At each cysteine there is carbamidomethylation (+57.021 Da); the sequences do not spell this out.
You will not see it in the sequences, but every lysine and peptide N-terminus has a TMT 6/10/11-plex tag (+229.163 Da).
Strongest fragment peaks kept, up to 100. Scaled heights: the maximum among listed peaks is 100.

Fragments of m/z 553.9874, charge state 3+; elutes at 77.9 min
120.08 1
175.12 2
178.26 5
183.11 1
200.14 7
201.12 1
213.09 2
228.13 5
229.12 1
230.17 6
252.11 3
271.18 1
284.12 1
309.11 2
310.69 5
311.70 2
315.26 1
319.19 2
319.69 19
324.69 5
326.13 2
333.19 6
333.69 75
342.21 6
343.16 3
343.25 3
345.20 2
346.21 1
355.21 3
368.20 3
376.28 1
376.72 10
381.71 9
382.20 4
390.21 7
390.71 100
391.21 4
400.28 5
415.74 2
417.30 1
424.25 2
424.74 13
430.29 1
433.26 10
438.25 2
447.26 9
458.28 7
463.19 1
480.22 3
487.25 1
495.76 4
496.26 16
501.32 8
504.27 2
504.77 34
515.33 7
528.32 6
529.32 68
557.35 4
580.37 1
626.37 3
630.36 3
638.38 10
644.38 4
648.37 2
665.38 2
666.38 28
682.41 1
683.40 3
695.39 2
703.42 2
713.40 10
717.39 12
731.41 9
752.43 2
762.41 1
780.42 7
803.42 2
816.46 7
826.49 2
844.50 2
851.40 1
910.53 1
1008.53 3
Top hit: DIVSSIVSDLNIR
Chance of being right: 90%
Runners-up: nothing close
PTMs: only the fixed ones
Chemical formula: C69[13C]4H127N18[15N]O24
Calculated mass: 1658.9406 Da
Error: -0.1 ppm
Intensity explained: 13%
Observed mass: 1658.940 Da
Stretches of unproven order: L10-I12
Peak assignments: y1 175.12, y4 515.33, y5 630.36, y6 717.39, y7 816.46, b1 345.20, b2 458.28, b3 557.35, b4 644.38, b5 731.41, b6 844.50, y2-NH3 271.18, b4-H2O 626.37, b5-H2O 713.40, b6-H2O 826.49, a2 430.29, a5 703.42, whole tag 230.17

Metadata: Source organism: Cricetulus griseus. Experimental condition: tmt channels: CHO-K1-IgG cells, CHL-YN-IgG cells, lung tissue (triplicates); fraction: 12. enzyme=trypsin. Spectra were acquired by HCD fragmentation; the instrument was Orbitrap Fusion Lumos.